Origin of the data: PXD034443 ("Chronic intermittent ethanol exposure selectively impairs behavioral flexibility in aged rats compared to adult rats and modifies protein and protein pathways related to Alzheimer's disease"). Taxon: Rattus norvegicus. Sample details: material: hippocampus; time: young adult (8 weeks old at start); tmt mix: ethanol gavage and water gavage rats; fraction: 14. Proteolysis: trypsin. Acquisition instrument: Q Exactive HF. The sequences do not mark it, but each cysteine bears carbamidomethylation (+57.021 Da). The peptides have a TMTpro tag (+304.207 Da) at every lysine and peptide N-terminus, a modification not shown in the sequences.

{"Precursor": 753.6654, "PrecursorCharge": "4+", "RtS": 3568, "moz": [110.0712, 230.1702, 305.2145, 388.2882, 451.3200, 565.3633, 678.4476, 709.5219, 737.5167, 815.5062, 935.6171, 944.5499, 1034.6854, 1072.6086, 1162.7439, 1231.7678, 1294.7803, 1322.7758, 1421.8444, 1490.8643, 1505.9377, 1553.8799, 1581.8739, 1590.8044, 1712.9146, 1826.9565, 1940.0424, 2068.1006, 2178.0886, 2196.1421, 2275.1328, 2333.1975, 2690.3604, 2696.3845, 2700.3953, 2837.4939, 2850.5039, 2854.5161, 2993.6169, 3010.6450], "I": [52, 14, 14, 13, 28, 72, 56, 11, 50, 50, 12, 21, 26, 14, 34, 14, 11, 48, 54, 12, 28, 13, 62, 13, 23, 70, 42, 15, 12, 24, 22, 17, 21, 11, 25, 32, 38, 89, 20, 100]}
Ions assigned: y1 451.3200, y2 565.3633, y3 678.4476, y4 815.5062, y5 944.5499, y6 1072.6086, y10 1590.8044, y15 2178.0886, y16 2275.1328, b1 737.5167, b3 935.6171, b4 1034.6854, b5 1162.7439, b6 1322.7758, b7 1421.8444, b8 1581.8739, b9 1712.9146, b10 1826.9565, b11 1940.0424, b12 2068.1006, a1 709.5219, a6 1294.7803, a8 1553.8799, Imm-H 110.0712, cleaved tag 305.2145
Peptide call: KPTVQCVCMNLQEHLNK, 99%
Chemical formula: C111[13C]21H222N30[15N]6O36S3; Precursor error: -0.4 ppm; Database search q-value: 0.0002